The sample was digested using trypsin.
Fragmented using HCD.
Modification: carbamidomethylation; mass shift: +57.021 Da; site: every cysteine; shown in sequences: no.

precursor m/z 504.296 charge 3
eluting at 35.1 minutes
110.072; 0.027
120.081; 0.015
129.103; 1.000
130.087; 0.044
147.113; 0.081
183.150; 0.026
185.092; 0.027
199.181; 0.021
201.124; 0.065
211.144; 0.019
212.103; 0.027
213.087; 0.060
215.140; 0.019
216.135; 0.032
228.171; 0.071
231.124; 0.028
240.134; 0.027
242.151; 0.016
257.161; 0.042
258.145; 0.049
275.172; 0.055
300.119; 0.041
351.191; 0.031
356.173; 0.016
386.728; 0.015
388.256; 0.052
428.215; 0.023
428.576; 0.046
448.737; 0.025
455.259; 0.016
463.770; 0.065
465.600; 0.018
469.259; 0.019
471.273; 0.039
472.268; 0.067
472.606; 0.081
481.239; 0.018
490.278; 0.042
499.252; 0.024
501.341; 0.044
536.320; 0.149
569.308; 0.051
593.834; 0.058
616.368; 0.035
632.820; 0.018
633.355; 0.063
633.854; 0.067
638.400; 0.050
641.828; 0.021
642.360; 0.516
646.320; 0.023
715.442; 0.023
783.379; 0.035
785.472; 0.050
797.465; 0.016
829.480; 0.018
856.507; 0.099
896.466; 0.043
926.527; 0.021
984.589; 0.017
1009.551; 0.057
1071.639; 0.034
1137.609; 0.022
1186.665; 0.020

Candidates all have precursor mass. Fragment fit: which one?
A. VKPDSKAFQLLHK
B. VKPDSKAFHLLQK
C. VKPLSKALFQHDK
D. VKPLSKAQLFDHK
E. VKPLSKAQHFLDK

Option B: VKPDSKAFHLLQK. Looking at matched b and y ions, we get 11 for A, 13 for B, 5 for C, 5 for D and 5 for E.

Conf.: 0.99
Peak identities:
* 110.072 = imm. H
* 120.081 = imm. F
* 129.103 = y1-H2O
* 130.087 = y1-NH3
* 147.113 = y1
* 185.092 = int PD-CO
* 211.144 = b2-NH3
* 213.087 = int PD
* 216.135 = int SK
* 228.171 = b2
* 242.151 = int LQ
* 257.161 = y2-H2O
* 258.145 = y2-NH3
* 275.172 = y2
* 300.119 = int PDS
* 356.173 = int AFH
* 388.256 = y3
* 428.215 = int KPDS
* 428.576 = y11+++
* 469.259 = int AFHL
* 471.273 = y12+++
* 499.252 = int PDSKA
* 501.341 = y4
* 536.320 = y9++
* 593.834 = y10++
* 633.355 = y11-H2O++
* 633.854 = y11-H2O++ iso1
* 638.400 = y5
* 642.360 = y11++
* 646.320 = int PDSKAF
* 785.472 = y6
* 856.507 = y7
* 1071.639 = y9
* 1186.665 = y10